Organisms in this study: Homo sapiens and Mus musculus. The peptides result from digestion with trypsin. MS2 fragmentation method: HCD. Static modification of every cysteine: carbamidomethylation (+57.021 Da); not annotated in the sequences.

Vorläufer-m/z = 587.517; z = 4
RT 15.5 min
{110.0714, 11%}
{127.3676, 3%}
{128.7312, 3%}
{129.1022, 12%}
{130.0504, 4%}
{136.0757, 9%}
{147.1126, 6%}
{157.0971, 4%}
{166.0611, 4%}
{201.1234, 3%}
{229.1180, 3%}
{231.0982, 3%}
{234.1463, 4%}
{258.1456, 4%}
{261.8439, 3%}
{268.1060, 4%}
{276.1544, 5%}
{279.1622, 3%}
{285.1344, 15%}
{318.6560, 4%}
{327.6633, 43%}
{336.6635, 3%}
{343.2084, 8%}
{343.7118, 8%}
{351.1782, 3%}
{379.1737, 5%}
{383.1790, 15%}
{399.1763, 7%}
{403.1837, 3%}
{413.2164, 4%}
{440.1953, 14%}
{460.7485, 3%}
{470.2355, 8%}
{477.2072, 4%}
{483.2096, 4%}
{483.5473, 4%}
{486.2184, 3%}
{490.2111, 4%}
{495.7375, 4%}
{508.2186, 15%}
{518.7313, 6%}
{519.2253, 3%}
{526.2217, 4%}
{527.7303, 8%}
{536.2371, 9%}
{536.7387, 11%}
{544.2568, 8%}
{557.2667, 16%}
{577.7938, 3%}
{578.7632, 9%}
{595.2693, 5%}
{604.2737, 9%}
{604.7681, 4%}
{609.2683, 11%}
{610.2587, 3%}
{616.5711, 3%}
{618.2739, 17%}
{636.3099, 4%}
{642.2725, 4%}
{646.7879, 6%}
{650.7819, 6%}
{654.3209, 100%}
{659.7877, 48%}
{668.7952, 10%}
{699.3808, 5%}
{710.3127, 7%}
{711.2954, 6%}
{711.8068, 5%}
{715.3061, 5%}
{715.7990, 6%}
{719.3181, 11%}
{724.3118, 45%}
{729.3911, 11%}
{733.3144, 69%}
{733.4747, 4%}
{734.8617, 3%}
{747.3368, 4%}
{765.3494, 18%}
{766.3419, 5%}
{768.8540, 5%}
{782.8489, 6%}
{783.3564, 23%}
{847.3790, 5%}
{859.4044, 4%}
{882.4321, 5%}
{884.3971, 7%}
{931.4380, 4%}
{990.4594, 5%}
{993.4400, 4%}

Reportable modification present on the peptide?
None to report.

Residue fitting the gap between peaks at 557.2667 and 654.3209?
The spacing of 97.0542 matches proline (P), whose residue mass is 97.0528.

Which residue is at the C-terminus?
Lysine, symbol K.

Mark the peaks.
mz,ion
147.1126,y1 +K
276.1544,y2 +E
413.2164,y3 +H
470.2355,y4 +G
557.2667,y5 +S
654.3209,y6 +P
327.6633,y6^2
783.3564,y7 +E
882.4321,y8 +V
285.1344,b2 +FH
399.1763,b3 +N
536.2371,b4 +H
747.3368,b6 +PN
884.3971,b7 +H
486.2184,b8^2 +S
536.7387,b9^2 +T
618.2739,b10^2 +Y
668.7952,b11^2 +T
733.3144,b12^2 +E
782.8489,b13^2 +V
847.3790,b14^2 +E
129.1022,y1-H2O
258.1456,y2-H2O
636.3099,y6-H2O
318.6560,y6-H2O^2
765.3494,y7-H2O
766.3419,y7-NH3
383.1790,y7-H2O^2
477.2072,b8-H2O^2
527.7303,b9-H2O^2
609.2683,b10-H2O^2
659.7877,b11-H2O^2
724.3118,b12-H2O^2
201.1234,internal EV-CO
229.1180,internal EV
231.0982,internal TE
379.1737,internal PSGH
508.2186,internal PSGHE
110.0714,imm. H
136.0757,imm. Y

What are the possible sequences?
FHNHPNHSTYTEVEPSGHEK
Assignment confidence: confident, 99%
Not ruled out: none found

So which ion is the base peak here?
The identity of the m/z 654.3209 peak is y6: the last 6 residues (PSGHEK), charge 1+.

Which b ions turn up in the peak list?
b2, b3, b4, b6, b7, b8, b9, b10, b11, b12, b13 and b14.

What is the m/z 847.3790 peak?
m/z 847.3790 is assigned as b14^2, that is, the first 14 residues (FHNHPNHSTYTEVE), charge 2+.